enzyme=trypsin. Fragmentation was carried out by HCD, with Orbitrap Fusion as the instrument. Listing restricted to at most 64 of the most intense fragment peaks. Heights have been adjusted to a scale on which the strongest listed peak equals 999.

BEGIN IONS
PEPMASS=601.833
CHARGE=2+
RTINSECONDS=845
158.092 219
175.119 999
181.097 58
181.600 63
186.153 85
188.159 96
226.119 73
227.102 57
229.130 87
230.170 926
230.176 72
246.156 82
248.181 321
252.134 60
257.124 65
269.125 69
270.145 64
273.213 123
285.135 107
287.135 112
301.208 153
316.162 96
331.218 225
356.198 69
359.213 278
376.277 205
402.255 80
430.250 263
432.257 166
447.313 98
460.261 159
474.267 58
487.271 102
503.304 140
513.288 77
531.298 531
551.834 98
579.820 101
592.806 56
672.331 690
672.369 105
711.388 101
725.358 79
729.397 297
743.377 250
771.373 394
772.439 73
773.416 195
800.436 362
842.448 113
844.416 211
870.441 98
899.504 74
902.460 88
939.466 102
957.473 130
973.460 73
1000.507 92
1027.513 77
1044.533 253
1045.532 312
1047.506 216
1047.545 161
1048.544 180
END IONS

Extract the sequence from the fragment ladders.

The 2+ precursor ion, m/z 601.833, has neutral mass 1201.651 Da.

y series (read from the C-terminus; start 19.018, water plus a proton):
y1 175.119: +156.101 = R
y ion 474.267: +299.148 = a gap that fits L/I + W (order open)
y ion 672.369: +198.102 = a gap that fits P + T (order open)
y ion 773.416: +101.047 = T
y ion 902.460: +129.044 = E
Gap between the last y ion and the whole peptide (MH+): 300.20 = A with the terminal +229.16

From a start of one proton (1.007), the b ions read from the N-terminal end:
b1 301.208: +300.201 = A with the terminal +229.16
b2 430.250: +129.042 = E
b3 531.298: +101.048 = T
b5 729.397: +198.099 = a gap that fits P + T (order open)
b6 800.436: +71.039 = A
b7 899.504: +99.068 = V
Step from the last b ion to MH+ less water: 285.14 = a gap that fits E + R, or V + W (order open)

Given the precursor mass, the b ion at 899.504 and the y ion at 175.119 break bonds that are 129.04 apart: E

Combined: (+229.16)-AET(198.099 Da)AVER. These steps give only the mass of each gap.

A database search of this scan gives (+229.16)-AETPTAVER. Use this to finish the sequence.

PT weighs 198.100, for the gap of 198.099.
Total: 1201.651 Da calculated, 1201.651 Da from the precursor.

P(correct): 99%
Ions assigned: 158.092: y1-NH3; 175.119: y1; 230.170: cleaved tag; 252.134: PTA-H2O internal; 270.145: PTA internal; 273.213: a1; 287.135: y2-NH3; 301.208: b1; 402.255: a2; 430.250: b2; 474.267: y4; 503.304: a3; 513.288: b3-H2O; 531.298: b3; 672.369: y6; 711.388: b5-H2O; 729.397: b5; 772.439: a6; 773.416: y7; 800.436: b6; 899.504: b7; 902.460: y8